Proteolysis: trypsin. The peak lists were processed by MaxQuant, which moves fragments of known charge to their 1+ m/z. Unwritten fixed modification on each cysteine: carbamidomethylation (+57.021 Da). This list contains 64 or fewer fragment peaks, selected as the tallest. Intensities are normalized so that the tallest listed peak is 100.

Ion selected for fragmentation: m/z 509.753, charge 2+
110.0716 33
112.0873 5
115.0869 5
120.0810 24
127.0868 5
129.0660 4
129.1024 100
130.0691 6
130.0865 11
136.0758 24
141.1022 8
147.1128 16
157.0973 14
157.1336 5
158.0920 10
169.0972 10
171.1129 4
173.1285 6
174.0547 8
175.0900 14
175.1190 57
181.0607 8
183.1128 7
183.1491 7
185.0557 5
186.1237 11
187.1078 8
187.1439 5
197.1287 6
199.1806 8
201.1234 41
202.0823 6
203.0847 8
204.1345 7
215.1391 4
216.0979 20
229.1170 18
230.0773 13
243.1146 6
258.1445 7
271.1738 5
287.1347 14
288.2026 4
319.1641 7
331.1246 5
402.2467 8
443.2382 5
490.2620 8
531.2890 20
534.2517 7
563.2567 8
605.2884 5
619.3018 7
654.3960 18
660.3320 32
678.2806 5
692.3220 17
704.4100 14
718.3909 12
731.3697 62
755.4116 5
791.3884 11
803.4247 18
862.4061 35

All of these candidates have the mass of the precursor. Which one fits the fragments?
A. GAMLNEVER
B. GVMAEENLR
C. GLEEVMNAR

Choice B, GVMAEENLR.

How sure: secure, 99%
Peak annotations: 112.0873 is Imm-R-NH3 | 129.1024 is a2 | 157.0973 is b2 | 158.0920 is y1-NH3 | 175.1190 is y1 | 271.1738 is y2-NH3 | 288.2026 is y2 | 402.2467 is y3 | 531.2890 is y4 | 660.3320 is y5 | 731.3697 is y6 | 862.4061 is y7